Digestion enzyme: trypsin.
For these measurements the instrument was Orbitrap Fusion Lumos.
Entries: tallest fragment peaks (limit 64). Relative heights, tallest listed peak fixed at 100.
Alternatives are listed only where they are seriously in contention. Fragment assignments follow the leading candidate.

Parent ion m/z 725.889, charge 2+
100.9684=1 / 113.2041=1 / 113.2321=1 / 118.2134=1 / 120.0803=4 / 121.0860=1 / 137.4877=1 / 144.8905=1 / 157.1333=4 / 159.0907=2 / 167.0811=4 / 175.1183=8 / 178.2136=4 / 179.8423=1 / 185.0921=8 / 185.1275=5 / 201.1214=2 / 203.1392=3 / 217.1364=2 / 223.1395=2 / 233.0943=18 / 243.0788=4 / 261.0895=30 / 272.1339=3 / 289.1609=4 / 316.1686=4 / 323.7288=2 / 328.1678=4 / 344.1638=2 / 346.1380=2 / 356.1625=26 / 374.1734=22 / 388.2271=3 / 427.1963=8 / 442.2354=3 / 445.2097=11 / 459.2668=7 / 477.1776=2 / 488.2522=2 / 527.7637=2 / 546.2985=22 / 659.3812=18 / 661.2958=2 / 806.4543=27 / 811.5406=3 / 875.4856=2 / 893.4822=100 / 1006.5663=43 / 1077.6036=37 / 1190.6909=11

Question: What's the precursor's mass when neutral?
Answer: 1449.763 Da, the result of (m/z minus 1.00728) times 2.

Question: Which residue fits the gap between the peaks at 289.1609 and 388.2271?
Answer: Gap: 99.0662 | Match: valine (V) | Residue mass: 99.0684

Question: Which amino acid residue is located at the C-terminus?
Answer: R, that is, arginine.

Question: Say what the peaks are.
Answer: y8 893.4822 | y9 1006.5663 | y10 1077.6036 | b2 261.0895 | y7 806.4543 | b3-H2O 356.1625 | y5 546.2985 | b3 374.1734 | a2 233.0943 | y6 659.3812 | b4 445.2097 | y11 1190.6909 | y1 175.1183 | b4-H2O 427.1963 | y4 459.2668 | LA internal 185.1275 | b2-H2O 243.0788 | y2 289.1609 | immonium F 120.0803 | LA-CO internal 157.1333 | MLA internal 316.1686 | y4-NH3 442.2354 | y3 388.2271 | y2-NH3 272.1339 | IS internal 201.1214

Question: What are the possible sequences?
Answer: EMLAISFISAVNR
Confidence: 99%
Alternatives: none found

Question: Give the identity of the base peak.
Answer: m/z 893.4822 is y8: the last 8 residues (SFISAVNR), charge 1+.

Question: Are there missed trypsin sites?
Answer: No, none.